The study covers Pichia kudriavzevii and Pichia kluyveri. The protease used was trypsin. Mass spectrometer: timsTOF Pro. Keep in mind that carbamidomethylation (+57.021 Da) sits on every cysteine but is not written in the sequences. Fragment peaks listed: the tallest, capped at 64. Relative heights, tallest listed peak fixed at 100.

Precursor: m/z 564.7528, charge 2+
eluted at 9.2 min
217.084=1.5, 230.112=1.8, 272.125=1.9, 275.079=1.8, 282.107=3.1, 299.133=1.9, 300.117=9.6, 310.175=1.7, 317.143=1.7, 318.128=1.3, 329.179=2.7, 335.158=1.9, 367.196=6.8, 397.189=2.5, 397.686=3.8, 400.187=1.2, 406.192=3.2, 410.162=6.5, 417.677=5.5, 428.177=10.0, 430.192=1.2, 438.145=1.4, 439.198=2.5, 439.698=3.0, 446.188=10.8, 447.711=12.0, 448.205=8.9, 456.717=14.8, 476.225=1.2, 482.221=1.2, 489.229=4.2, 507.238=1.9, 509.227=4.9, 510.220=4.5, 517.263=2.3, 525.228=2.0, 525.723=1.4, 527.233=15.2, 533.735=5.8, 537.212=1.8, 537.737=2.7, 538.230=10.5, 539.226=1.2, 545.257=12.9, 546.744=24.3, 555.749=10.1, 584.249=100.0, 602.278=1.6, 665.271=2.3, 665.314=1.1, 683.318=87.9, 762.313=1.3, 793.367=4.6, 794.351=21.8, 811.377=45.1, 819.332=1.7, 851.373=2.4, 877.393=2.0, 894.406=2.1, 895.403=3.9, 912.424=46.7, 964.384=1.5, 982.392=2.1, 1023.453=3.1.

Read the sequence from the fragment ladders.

The precursor has m/z 564.7528 and charge 2+, which gives a neutral mass of 1127.491 Da.

y series, read from the C-terminus, starting from water plus a proton (19.018):
y2 310.175: +291.157 = possibly K + Y (order not shown)
y3 367.196: +57.021 = G
y4 527.233: +160.037 = C(+57.02)
y5 584.249: +57.016 = G
y6 683.318: +99.069 = V
y7 811.377: +128.059 = Q
y8 912.424: +101.047 = T
Step from the final y ion to the whole peptide (MH+): 216.07 = possibly D + T, or E + S (order not shown)

b ladder from the N-terminus, baseline proton = 1.007:
b2 217.084: +216.077 = possibly D + T, or E + S (order not shown)
b3 318.128: +101.044 = T
b4 446.188: +128.060 = Q
b5 545.257: +99.069 = V
b6 602.278: +57.021 = G
b7 762.313: +160.035 = C(+57.02)
b8 819.332: +57.019 = G
b9 982.392: +163.060 = Y
From the final b ion to the full peptide (MH+, water subtracted): 128.10 = K

Result: [216.077 Da]TQVGCGYK, incomplete where a mass is shown.

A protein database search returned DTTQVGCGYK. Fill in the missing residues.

Gap 216.077 -> DT (216.075)
The peptide's calculated mass is 1127.492 Da.

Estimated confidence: near certain, 99%
Assigned peaks:
ion	m/z
y5	584.249
y6	683.318
y8	912.424
y7	811.377
y7-NH3	794.351
y4	527.233
y8^2	456.717
b5	545.257
y8-H2O^2	447.711
b4	446.188
precursor-H2O^2	555.749
b4-H2O	428.177
b3-H2O	300.117
y8-NH3^2	448.205
y3	367.196
y8-NH3	895.403
y7^2	406.192
a5	517.263
y8-H2O	894.406
b9	982.392
y9^2	507.238
int GCG	275.079
int TQ	230.112
b8	819.332
y2	310.175
b6	602.278
b2	217.084
b9-H2O	964.384
int GCGY	438.145
b3	318.128
b7	762.313